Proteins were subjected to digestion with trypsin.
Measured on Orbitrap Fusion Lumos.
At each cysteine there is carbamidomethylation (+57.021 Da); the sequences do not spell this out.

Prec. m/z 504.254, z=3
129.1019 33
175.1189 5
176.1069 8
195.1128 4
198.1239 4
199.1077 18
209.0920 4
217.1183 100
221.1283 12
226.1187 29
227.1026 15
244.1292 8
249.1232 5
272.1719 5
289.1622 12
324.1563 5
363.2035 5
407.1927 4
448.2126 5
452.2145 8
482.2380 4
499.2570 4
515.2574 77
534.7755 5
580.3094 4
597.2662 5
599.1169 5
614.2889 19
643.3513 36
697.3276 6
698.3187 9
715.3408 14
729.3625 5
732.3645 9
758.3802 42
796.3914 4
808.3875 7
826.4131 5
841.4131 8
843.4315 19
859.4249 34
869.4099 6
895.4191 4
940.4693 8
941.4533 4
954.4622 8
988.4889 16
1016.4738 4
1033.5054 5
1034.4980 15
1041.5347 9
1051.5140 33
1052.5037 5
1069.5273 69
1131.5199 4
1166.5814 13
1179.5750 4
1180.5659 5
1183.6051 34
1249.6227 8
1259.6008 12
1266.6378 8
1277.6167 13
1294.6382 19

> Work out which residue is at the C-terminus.
Threonine [T].

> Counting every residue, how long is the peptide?
13 residues.

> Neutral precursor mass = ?
1509.740 Da, where the mass equals 3 times (m/z − 1.00728).

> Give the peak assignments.
199.11 [y2-H2O]; 209.09 [internal PE-H2O]; 217.12 [y2]; 226.12 [b2-NH3]; 227.10 [internal PE]; 324.16 [internal PEP]; 452.21 [internal PEPQ]; 482.24 [b4-NH3]; 499.26 [b4]; 597.27 [b5-NH3]; 614.29 [b5]; 697.33 [b6-H2O]; 715.34 [b6]; 826.41 [b7-NH3]; 843.43 [b7]; 1041.53 [a9]; 1051.51 [b9-H2O]; 1052.50 [b9-NH3]; 1069.53 [b9]; 1166.58 [b10]; 1266.64 [a11]; 1277.62 [b11-NH3]; 1294.64 [b11]

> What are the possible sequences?
KNQQDTKPEPQPT [99%]